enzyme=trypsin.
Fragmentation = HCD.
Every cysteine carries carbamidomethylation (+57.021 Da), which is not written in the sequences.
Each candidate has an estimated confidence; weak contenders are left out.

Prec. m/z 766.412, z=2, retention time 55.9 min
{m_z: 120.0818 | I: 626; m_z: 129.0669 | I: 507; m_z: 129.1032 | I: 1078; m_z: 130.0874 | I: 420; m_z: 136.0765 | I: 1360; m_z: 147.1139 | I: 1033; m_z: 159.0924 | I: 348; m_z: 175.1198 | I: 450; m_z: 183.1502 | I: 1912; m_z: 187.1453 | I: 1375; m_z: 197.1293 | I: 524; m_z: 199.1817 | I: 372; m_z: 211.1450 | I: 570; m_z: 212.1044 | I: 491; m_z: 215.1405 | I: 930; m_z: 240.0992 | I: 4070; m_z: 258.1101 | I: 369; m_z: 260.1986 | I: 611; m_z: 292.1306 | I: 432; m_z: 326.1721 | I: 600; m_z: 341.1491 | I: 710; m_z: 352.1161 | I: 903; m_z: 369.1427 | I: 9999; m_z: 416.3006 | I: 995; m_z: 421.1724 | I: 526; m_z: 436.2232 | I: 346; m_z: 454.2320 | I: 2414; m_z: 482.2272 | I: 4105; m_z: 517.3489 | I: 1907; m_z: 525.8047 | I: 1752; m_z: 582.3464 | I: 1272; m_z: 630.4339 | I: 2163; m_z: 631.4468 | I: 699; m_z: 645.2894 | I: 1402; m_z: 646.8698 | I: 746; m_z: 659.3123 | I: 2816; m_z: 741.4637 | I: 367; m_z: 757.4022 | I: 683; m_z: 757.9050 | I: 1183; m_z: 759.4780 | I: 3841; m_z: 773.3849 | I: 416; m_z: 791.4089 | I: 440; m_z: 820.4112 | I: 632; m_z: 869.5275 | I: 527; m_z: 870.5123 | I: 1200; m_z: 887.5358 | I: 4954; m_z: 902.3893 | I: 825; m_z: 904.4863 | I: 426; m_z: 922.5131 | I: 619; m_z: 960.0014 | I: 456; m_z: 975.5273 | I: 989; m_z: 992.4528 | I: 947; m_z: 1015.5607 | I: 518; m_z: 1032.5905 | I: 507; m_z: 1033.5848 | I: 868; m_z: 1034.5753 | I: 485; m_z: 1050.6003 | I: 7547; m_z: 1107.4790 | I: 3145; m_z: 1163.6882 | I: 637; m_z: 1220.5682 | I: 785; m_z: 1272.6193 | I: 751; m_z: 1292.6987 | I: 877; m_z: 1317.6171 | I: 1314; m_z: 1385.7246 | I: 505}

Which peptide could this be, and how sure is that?
(pyro)-QQEIYQELTRLK
Estimated probability: 99%

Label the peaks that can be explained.
y1-H2O+ at 129.1032; y1-NH3+ at 130.0874; imm. Y at 136.0765; y1+ at 147.1139; int(LT-CO) at 187.1453; int(LT-H2O) at 197.1293; a2+ at 212.1044; int(LT) at 215.1405; b2+ at 240.0992; int(QE) at 258.1101; y2+ at 260.1986; int(YQ) at 292.1306; a3+ at 341.1491; b3-NH3+ at 352.1161; b3+ at 369.1427; y3+ at 416.3006; int(YQE) at 421.1724; a4+ at 454.2320; b4+ at 482.2272; y4+ at 517.3489; y8++ at 525.8047; y9++ at 582.3464; y5+ at 630.4339; b5+ at 645.2894; y10++ at 646.8698; y6-H2O+ at 741.4637; parent-H2O++ at 757.4022; parent-NH3++ at 757.9050; y6+ at 759.4780; y7-H2O+ at 869.5275; y7-NH3+ at 870.5123; y7+ at 887.5358; b7+ at 902.3893; y8-H2O+ at 1032.5905; y8+ at 1050.6003; y9+ at 1163.6882; b10+ at 1272.6193; b11+ at 1385.7246

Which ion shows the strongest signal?
The ion b3+ gives the peak at m/z 369.1427; it corresponds to the first 3 residues (QQE), charge 1+.